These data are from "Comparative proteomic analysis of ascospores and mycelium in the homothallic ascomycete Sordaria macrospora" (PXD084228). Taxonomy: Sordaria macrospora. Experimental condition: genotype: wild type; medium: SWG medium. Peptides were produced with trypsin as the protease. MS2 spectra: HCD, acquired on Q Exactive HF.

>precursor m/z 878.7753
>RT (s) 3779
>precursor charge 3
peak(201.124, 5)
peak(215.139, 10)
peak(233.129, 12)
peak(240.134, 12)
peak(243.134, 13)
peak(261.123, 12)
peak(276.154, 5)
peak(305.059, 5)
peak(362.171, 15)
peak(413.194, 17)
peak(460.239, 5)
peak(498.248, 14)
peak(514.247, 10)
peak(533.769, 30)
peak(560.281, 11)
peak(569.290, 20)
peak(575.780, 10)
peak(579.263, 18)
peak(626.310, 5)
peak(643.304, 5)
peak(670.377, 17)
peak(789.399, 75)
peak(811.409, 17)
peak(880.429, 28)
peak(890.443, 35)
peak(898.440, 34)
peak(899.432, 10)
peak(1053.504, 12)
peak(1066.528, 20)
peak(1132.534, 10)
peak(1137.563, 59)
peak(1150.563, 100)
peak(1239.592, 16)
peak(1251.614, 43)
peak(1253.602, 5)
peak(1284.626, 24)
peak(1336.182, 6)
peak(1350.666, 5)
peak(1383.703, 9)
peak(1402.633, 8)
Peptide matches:
1. GFAHPTTVSPAAFVTPYTPLSTDEK 99%
Modifications: none | Calculated mass: 2633.3013 Da | Precursor error: +1.0 ppm | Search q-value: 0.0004 | Species: Sordaria macrospora | Measured neutral mass: 2633.304 Da | Residues the ladder does not order: G1-H4, P5-V8, P19-L20, S21-D23, E24-K25
Peaks accounted for: 1150.563 (y10), 789.399 (y7), 1137.563 (b12), 1251.614 (y11), 890.443 (y8), 898.440 (b9), 533.769 (b11²⁺), 880.429 (b9-H2O), 1284.626 (b13), 1066.528 (b11), 569.290 (b12²⁺), 579.263 (y5), 413.194 (b4), 811.409 (b8), 362.171 (TPY internal), 498.248 (b10²⁺), 240.134 (PAA internal), 233.129 (PY-CO internal), 261.123 (PY internal), 1053.504 (y9), 560.281 (b12-H2O²⁺), 575.780 (y10²⁺), 514.247 (PLSTD internal), 1132.534 (y10-H2O), 1383.703 (b14), 1350.666 (y12), 276.154 (y2), 626.310 (y11²⁺), 201.124 (TV internal)